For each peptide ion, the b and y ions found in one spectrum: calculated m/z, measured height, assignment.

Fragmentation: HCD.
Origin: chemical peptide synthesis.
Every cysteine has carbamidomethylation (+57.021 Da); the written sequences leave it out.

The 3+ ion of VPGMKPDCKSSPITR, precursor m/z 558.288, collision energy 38
(175.119,43)(y1)  (197.128,14)(b2)  (243.655,8)(y4 2+)
(254.150,8)(b3)  (276.167,6)(y2)  (474.750,16)(y8 2+)
(486.303,43)(y4)  (532.264,6)(y9 2+)  (573.336,31)(y5)
(580.790,33)(y10 2+)  (644.838,17)(y11 2+)  (660.367,100)(y6)
(710.358,10)(y12 2+)  (738.869,29)(y13 2+)  (787.395,13)(y14 2+)
(788.462,7)(y7)  (948.493,16)(y8)  (1063.520,7)(y9)
(1160.573,48)(y10)

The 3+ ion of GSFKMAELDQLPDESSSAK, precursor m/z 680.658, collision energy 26
(145.061,1)(b2)  (410.688,48)(y8 2+)  (432.718,1)(b8 2+)
(467.230,3)(y9 2+)  (479.246,1)(y5)  (490.231,10)(b9 2+)
(551.265,1)(b5)  (554.261,7)(b10 2+)  (608.289,4)(y6)
(610.803,6)(b11 2+)  (622.302,5)(b6)  (659.329,1)(b12 2+)
(723.316,5)(y7)  (751.344,10)(b7)  (820.368,100)(y8)
(864.428,9)(b8)  (933.452,8)(y9)  (979.455,8)(b9)
(1061.511,1)(y10)  (1107.514,22)(b10)  (1220.598,8)(b11)

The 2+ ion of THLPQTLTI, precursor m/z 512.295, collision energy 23
(132.102,26)(y1)  (233.150,100)(y2)  (239.114,10)(b2)
(339.682,11)(b6 2+)  (346.234,2)(y3)  (352.198,16)(b3)
(396.224,20)(b7 2+)  (446.748,63)(b8 2+)  (577.309,14)(b5)
(672.393,4)(y6)  (678.357,28)(b6)  (785.477,1)(y7)
(791.441,84)(b7)  (892.489,32)(b8)

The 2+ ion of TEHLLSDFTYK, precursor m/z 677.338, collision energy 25
(147.113,4)(y1)  (231.098,3)(b2)  (310.176,5)(y2)
(368.156,26)(b3)  (411.224,3)(y3)  (481.241,18)(b4)
(522.753,1)(b9 2+)  (558.292,9)(y4)  (562.293,100)(y9 2+)
(594.325,10)(b5)  (626.814,6)(y10 2+)  (673.319,3)(y5)
(681.357,3)(b6)  (760.351,19)(y6)  (796.384,5)(b7)
(873.435,36)(y7)  (943.452,3)(b8)  (986.519,26)(y8)
(1044.500,4)(b9)  (1123.578,9)(y9)  (1207.563,2)(b10)

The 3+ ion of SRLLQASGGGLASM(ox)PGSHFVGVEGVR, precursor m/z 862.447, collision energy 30
(175.119,16)(y1)  (244.140,6)(b2)  (331.209,15)(y3)
(460.251,5)(y4)  (464.254,10)(b10 2+)  (500.272,19)(y9 2+)
(520.796,16)(b11 2+)  (556.315,11)(b12 2+)  (598.367,6)(b5)
(599.831,9)(b13 2+)  (616.341,40)(y6)  (620.825,100)(y12 2+)
(673.348,6)(b14 2+)  (694.343,8)(y13 2+)  (715.410,34)(y7)
(737.859,6)(y14 2+)  (773.378,12)(y15 2+)  (927.501,32)(b10)
(935.965,8)(b19 2+)  (999.537,23)(y9)  (1040.585,18)(b11)
(1086.569,12)(y10)  (1111.622,19)(b12)  (1143.591,16)(y11)
(1198.654,16)(b13)  (1240.643,83)(y12)  (1345.689,27)(b14)

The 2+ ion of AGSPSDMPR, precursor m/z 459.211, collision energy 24
(129.066,5)(b2)  (175.119,2)(y1)  (216.098,10)(b3)
(272.172,7)(y2)  (351.666,100)(y6 2+)  (395.182,25)(y7 2+)
(403.212,5)(y3)  (518.239,7)(y4)  (605.271,16)(y5)
(702.324,33)(y6)  (789.356,4)(y7)  (846.377,3)(y8)